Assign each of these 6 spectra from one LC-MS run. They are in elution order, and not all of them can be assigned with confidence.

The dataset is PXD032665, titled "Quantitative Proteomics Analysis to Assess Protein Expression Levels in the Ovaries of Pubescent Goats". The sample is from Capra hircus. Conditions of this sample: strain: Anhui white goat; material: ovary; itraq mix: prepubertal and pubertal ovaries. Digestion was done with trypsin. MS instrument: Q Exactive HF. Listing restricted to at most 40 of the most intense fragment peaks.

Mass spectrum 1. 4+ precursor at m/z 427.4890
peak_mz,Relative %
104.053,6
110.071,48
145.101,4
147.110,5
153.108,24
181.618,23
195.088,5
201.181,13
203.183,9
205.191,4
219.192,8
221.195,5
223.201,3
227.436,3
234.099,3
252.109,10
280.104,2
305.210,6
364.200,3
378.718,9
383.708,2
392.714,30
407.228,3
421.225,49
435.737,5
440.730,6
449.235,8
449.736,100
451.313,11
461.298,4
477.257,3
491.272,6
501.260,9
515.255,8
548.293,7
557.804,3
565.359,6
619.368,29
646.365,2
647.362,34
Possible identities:
1) (itraq8)-E(cam)GVHGGMINK(itraq8) (leaning)
Fragment matches:
* 104.053 = M immonium
* 110.071 = H immonium
* 195.088 = HG internal
* 252.109 = HGG internal
* 305.210 = whole tag
* 383.708 = b4-H2O++
* 392.714 = b4++
* 421.225 = b5++
* 440.730 = b6-H2O++
* 449.736 = b6++
* 451.313 = y1
* 491.272 = b1
* 515.255 = b7++
* 548.293 = b2
* 565.359 = y2
* 619.368 = a3
* 647.362 = b3

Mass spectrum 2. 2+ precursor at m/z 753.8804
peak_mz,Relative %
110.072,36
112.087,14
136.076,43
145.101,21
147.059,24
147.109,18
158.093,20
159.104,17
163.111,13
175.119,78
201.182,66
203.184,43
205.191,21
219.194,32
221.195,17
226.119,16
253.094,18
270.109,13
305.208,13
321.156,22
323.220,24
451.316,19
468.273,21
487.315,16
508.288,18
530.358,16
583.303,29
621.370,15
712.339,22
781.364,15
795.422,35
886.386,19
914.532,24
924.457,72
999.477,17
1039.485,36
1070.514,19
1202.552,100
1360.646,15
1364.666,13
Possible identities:
1) (itraq8)-YDEC(pam)LAVYR (fairly confident)
Fragment matches:
* 112.087 = R-NH3 immonium
* 136.076 = Y immonium
* 158.093 = y1-NH3
* 175.119 = y1
* 321.156 = y2-NH3
* 468.273 = b1
* 508.288 = y4
* 583.303 = b2
* 621.370 = y5
* 712.339 = b3
* 795.422 = y6
* 886.386 = b4
* 924.457 = y7
* 999.477 = b5
* 1039.485 = y8
* 1070.514 = b6

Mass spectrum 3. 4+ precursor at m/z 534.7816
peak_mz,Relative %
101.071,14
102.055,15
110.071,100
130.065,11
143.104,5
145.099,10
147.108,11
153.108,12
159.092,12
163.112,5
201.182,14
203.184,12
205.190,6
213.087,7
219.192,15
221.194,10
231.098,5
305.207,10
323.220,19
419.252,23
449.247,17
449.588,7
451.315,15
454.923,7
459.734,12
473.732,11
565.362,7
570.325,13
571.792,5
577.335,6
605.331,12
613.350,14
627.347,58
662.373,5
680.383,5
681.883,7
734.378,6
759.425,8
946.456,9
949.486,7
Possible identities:
1) (itraq8)-NWET(-h2o)EITAQPDGGK(itraq8) (tentative)
2) (itraq8)-NWETE(-h2o)ITAQPDGGK(itraq8) (doubtful)
3) (itraq8)-NWETEIT(-h2o)AQPDGGK(itraq8) (doubtful)
Fragment matches (best match):
* 101.071 = Q immonium
* 102.055 = E immonium
* 159.092 = W immonium
* 419.252 = b1
* 451.315 = y1
* 565.362 = y3
* 577.335 = a2
* 605.331 = b2
* 662.373 = y4-H2O
* 680.383 = y4
* 734.378 = b3
* 759.425 = y5-H2O
* 946.456 = b5

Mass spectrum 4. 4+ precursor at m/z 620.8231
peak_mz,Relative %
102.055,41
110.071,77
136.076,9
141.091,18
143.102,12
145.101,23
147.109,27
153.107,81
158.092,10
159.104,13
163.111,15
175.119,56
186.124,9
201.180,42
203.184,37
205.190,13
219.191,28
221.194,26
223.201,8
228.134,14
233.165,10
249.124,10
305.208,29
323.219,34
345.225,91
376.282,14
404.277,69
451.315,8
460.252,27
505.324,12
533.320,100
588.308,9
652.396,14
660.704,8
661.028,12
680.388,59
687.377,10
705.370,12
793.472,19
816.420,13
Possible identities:
1) (itraq8)-LGDDAEALAN(deam)GFEHGGLGK(itraq8) (doubtful)
2) (itraq8)-VTFHFRTM(ox)K(itraq8)C(cam)DEER (doubtful)
Fragment matches (best match):
* 102.055 = E immonium
* 110.071 = H immonium
* 451.315 = y1
* 705.370 = b4

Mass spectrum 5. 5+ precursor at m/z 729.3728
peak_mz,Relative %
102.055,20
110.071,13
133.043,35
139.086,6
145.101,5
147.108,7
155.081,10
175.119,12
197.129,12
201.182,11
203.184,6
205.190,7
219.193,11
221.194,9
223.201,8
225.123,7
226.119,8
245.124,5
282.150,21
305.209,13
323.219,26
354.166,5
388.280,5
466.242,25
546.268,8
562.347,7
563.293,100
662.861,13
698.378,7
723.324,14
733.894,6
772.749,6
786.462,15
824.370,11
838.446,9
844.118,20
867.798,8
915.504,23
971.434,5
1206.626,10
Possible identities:
1) (itraq8)-Q(-nh3)LEK(itraq8)EFGSPQGVSLHSVDAAFTC(cam)PGFSR (doubtful)
2) (itraq8)-QLEK(itraq8)EFGSPQ(-nh3)GVSLHSVDAAFTC(cam)PGFSR (doubtful)
Fragment matches (best match):
* 102.055 = E immonium
* 110.071 = H immonium
* 133.043 = C(cam) immonium
* 155.081 = PG internal
* 175.119 = y1
* 226.119 = PQ internal
* 245.124 = y2-NH3
* 282.150 = y5++
* 466.242 = y4
* 546.268 = y5-NH3
* 562.347 = EK(itraq8) internal
* 563.293 = y5
* 723.324 = y6
* 772.749 = b16+++
* 824.370 = y7
* 844.118 = b18+++
* 867.798 = b19+++
* 971.434 = y8

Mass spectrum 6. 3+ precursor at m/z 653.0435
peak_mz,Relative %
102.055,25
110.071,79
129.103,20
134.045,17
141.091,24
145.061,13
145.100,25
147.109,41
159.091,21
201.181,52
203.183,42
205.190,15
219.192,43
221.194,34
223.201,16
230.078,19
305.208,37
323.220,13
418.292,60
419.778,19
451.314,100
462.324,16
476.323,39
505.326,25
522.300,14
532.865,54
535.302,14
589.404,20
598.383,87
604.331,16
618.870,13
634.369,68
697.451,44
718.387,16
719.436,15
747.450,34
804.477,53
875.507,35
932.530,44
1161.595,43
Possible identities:
1) (itraq8)-ISELGAGN(deam)GGVVFK(itraq8) (fairly confident)
Fragment matches:
* 102.055 = E immonium
* 230.078 = GN(deam)G internal
* 305.208 = whole tag
* 418.292 = b1
* 451.314 = y1
* 505.326 = b2
* 598.383 = y2
* 634.369 = b3
* 697.451 = y3
* 718.387 = y12-NH3++
* 747.450 = b4
* 804.477 = b5
* 875.507 = b6
* 932.530 = b7
* 1161.595 = b10